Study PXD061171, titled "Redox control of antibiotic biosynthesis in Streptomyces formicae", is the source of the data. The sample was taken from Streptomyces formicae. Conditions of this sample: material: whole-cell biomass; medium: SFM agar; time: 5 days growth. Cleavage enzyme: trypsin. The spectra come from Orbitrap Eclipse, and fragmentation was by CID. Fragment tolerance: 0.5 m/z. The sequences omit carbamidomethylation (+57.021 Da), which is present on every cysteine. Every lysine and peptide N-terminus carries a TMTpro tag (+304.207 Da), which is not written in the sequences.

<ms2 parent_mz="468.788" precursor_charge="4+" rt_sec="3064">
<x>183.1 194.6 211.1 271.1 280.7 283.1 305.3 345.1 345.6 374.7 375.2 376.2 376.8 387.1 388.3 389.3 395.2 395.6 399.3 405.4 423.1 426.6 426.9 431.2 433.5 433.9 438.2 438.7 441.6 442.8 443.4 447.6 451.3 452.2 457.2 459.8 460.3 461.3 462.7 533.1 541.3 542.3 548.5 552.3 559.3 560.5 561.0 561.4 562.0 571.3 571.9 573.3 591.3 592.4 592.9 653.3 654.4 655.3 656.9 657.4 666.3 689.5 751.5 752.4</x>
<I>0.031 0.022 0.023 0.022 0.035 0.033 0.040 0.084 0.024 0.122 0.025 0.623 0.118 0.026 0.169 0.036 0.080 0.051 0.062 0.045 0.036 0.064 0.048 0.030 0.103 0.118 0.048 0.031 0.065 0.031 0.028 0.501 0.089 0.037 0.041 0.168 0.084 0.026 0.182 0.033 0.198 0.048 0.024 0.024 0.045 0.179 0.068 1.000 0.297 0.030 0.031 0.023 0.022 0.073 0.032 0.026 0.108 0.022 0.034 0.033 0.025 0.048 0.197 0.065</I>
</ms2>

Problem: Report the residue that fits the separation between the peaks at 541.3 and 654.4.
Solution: The gap equals 113.1 and corresponds to leucine or isoleucine (L/I), which has a residue mass of 113.1.

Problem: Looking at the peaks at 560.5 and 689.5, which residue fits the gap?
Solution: Delta = 129.0; match: glutamate (E) (residue mass 129.0).

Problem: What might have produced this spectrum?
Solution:
1) AALEKPIAAHSR (99%)

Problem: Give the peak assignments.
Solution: 399.3 (y3), 541.3 (y5), 654.4 (y6), 751.5 (y7), 592.4 (y8++), 656.9 (y9++), 560.5 (b3), 689.5 (b4), 561.4 (b5++), 376.2 (b1 or y7++), 655.3 (y6 13C), 752.4 (y7 13C)

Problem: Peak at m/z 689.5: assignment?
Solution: Ion: b4. m/z: 689.5. Corresponds to the first 4 residues (AALE), charge 1+.

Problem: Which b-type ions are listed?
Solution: b3, b4 and b5.

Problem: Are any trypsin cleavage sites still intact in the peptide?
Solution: No missed sites.